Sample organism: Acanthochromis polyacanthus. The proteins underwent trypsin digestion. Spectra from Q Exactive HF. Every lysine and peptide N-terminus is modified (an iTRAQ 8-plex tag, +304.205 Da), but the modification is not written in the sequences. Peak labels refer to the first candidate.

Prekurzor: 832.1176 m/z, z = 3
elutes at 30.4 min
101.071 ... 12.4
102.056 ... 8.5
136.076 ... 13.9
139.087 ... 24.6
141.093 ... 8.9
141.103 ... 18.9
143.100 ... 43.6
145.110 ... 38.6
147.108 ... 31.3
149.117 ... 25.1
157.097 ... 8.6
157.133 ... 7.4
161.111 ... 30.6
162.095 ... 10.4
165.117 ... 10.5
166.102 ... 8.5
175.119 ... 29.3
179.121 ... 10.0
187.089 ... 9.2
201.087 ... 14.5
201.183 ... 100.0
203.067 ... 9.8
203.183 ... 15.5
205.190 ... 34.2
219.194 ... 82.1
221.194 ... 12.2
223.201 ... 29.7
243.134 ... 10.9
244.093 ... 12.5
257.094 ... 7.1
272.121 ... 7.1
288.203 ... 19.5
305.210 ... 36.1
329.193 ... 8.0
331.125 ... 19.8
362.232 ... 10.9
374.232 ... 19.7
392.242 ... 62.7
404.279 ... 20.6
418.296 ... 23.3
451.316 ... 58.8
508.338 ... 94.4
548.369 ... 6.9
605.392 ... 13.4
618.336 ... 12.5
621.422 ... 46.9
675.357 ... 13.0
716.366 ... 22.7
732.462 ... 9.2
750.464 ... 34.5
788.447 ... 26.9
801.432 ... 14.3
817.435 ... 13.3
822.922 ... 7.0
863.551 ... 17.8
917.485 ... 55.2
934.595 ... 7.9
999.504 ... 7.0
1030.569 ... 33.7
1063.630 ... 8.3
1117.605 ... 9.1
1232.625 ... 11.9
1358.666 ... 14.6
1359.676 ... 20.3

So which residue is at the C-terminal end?
Lysine, i.e. K.

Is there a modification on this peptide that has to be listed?
No modification to report.

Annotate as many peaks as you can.
m/z 101.071: imm Q
m/z 102.056: imm E
m/z 272.121: internal AEA
m/z 305.210: tag ion
m/z 331.125: internal SDQ
m/z 392.242: b1
m/z 451.316: y1
m/z 508.338: y2
m/z 618.336: b3
m/z 621.422: y3
m/z 675.357: b4
m/z 732.462: y4-H2O
m/z 750.464: y4
m/z 788.447: b5
m/z 863.551: y5
m/z 917.485: b6
m/z 934.595: y6
m/z 1030.569: b7
m/z 1063.630: y7
m/z 1117.605: b8
m/z 1232.625: b9

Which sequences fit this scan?
SPEGLEISDQAEALEIGK
Certainty: firm, 99%